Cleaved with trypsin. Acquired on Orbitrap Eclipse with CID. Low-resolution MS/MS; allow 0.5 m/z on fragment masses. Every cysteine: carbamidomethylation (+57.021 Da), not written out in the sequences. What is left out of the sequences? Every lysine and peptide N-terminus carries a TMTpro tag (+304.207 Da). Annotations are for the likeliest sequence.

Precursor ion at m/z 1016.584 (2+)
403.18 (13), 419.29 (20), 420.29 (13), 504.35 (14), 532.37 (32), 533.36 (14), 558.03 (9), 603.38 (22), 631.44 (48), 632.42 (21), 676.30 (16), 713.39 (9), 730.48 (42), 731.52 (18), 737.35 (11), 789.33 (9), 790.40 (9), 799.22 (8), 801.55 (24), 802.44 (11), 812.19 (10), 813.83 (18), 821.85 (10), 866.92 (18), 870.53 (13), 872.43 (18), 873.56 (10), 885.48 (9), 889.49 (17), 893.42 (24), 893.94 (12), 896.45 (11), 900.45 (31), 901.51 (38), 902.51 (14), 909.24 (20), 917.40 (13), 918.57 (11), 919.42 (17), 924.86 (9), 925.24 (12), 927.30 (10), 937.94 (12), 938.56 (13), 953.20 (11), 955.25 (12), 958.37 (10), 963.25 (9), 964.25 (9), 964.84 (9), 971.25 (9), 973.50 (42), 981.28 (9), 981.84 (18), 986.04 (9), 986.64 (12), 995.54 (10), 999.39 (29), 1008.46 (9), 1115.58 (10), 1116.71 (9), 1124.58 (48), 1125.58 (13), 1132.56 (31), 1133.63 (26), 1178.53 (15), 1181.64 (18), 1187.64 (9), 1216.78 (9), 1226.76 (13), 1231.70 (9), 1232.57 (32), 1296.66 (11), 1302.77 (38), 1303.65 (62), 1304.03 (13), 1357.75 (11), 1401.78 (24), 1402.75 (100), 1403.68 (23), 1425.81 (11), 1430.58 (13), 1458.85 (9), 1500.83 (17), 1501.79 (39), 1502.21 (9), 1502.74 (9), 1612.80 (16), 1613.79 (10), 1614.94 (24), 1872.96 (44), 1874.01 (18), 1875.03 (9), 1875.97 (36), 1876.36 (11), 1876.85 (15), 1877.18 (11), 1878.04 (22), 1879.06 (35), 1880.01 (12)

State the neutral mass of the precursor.
Multiplying (m/z − 1.00728) by 2 gives a neutral mass of 2031.153 Da.

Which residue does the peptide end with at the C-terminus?
Residue: arginine (R).

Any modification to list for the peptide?
Modifications to report: none.

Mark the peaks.
419.29 = b1, 504.35 = a2, 532.37 = b2, 533.36 = b2 iso1, 603.38 = a3, 631.44 = b3, 632.42 = b3 iso1, 676.30 = y6, 713.39 = b4-17, 730.48 = b4, 731.52 = b4 iso1, 789.33 = y7, 801.55 = b5, 802.44 = b5 iso1, 900.45 = b6 or y8-18, 1115.58 = y10-17, 1132.56 = y10, 1133.63 = y10 iso1, 1226.76 = b9-17, 1231.70 = y11, 1302.77 = y12, 1401.78 = y13, 1500.83 = y14

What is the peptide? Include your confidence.
NLVVAVLTELTEEAAR
Assignment confidence: almost certain, 99%

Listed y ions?
y6, y7, y10, y11, y12, y13 and y14.